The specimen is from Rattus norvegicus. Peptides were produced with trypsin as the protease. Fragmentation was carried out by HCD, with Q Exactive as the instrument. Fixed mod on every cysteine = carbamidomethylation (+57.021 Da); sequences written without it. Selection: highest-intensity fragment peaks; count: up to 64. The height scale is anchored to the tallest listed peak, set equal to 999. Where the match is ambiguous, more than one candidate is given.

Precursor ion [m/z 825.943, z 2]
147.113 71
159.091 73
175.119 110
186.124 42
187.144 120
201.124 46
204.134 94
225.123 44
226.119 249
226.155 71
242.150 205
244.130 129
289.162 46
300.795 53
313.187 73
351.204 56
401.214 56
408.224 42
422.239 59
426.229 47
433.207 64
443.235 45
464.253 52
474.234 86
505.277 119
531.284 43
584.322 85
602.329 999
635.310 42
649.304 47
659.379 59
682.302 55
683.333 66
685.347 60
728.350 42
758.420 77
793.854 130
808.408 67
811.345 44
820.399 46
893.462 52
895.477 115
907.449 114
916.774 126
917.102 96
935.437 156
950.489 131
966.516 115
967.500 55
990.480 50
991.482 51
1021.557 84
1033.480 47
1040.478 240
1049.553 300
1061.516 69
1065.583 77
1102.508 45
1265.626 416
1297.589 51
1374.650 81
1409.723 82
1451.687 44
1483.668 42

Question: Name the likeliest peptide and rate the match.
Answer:
#1 LQASWVAHGVPPGFGK | almost certain

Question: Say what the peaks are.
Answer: 147.11 y1 | 159.09 Imm-W | 186.12 y2-H2O | 204.13 y2 | 225.12 b2-NH3 | 242.15 b2 | 313.19 b3 | 351.20 y3 | 408.22 y4 | 505.28 y5 | 602.33 y6 | 758.42 y8 | 893.46 b8 | 895.48 y9 | 950.49 b9 | 966.52 y10 | 1021.56 a10 | 1049.55 b10 | 1065.58 y11 | 1409.72 y14

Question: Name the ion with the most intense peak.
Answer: Assignment for m/z 602.329: y6, i.e. the last 6 residues (PPGFGK), charge 1+.